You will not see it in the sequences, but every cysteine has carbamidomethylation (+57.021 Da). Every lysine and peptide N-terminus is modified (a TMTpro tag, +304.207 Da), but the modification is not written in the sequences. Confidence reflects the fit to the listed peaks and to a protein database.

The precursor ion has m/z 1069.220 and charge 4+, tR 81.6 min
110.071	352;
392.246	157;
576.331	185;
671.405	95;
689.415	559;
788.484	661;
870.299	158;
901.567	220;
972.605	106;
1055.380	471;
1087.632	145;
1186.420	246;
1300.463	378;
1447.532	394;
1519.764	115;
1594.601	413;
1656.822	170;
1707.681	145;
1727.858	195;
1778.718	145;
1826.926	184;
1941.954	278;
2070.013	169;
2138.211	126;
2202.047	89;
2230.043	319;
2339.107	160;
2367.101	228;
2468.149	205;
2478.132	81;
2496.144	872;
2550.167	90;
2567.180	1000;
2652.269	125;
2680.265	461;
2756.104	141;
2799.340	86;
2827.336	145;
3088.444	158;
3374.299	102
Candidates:
1. SPSIVLADADMDHAVDQCHEALFFNMGQCCCAGSR	confident
Modifications: only the fixed ones | Elemental formula: C170[13C]7H274N50[15N]2O59S6 | Theoretical neutral mass: 4272.8539 Da | Share of listed intensity explained: 96% | From protein: Aldehyde dehydrogenase X, mitochondrial (Aldh1b1, Q66HF8) | Observed mass: 4272.851 Da
Ion assignments: 870.299 = y7, 1055.380 = y9, 1186.420 = y10, 1300.463 = y11, 1447.532 = y12, 1594.601 = y13, 1707.681 = y14, 1778.718 = y15, 392.246 = b1, 576.331 = b3, 689.415 = b4, 788.484 = b5, 901.567 = b6, 972.605 = b7, 1087.632 = b8, 1519.764 = b12, 1656.822 = b13, 1727.858 = b14, 1826.926 = b15, 1941.954 = b16, 2070.013 = b17, 2230.043 = b18, 2367.101 = b19, 2496.144 = b20, 2567.180 = b21, 2680.265 = b22, 2827.336 = b23, 3088.444 = b25, 671.405 = b4-H2O, 2478.132 = b20-H2O, 2550.167 = b21-NH3, 2202.047 = a18, 2339.107 = a19, 2468.149 = a20, 2652.269 = a22, 2799.340 = a23, 110.071 = imm(H)

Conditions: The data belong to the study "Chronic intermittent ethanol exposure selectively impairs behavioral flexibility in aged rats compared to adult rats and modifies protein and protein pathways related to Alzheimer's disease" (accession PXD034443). The material is from Rattus norvegicus. Sample conditions: material: hippocampus; time: young adult (8 weeks old at start); tmt mix: ethanol gavage and water gavage rats; fraction: 20. Protease used: trypsin. Measurements were performed with Q Exactive HF as the instrument.